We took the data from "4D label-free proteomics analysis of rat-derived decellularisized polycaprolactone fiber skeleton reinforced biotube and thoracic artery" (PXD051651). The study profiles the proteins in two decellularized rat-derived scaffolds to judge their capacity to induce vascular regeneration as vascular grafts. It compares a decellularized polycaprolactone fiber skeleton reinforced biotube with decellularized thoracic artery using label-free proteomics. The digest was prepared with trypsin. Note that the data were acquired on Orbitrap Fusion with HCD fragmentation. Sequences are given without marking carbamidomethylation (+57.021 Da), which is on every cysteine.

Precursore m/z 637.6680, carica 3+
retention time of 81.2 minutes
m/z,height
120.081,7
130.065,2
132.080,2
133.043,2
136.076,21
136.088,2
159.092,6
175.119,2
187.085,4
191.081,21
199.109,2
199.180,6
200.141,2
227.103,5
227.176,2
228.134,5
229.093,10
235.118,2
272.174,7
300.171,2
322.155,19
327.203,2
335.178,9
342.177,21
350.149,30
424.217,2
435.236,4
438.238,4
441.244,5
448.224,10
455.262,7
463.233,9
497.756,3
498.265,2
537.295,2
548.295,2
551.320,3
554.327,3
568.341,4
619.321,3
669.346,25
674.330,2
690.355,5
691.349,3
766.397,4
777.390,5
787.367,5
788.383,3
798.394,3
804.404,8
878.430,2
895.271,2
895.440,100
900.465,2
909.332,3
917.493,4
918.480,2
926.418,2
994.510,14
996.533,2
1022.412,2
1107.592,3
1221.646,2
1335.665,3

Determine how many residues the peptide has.
The peptide has 15 residues.

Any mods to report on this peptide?
No, none to report.

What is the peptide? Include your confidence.
YWLINNLVPEPHYPR
Match probability: 99%

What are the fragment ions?
y1 at 175.119, y2 at 272.174, y3 at 435.236, y5 at 669.346, y5²⁺ at 335.178, y6 at 798.394, y7 at 895.440, y7²⁺ at 448.224, y8 at 994.510, y8²⁺ at 497.756, y9 at 1107.592, y10 at 1221.646, y11 at 1335.665, b2 at 350.149, b3 at 463.233, b5 at 690.355, b6 at 804.404, b7 at 917.493, b6-NH3 at 787.367, b7-NH3 at 900.465, a2 at 322.155, internal-PE-CO at 199.109, internal-LI-CO at 199.180, internal-IN-CO at 200.141, internal-PE at 227.103, internal-LI at 227.176, internal-IN at 228.134, internal-NN at 229.093, internal-PH at 235.118, internal-WL at 300.171, internal-NLV at 327.203, internal-INN at 342.177, internal-NNLV at 441.244, internal-LINN at 455.262, Imm-Y at 136.076, Imm-W at 159.092

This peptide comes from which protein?
Macrophage metalloelastase (Mmp12, Q63341), residues 348 to 362.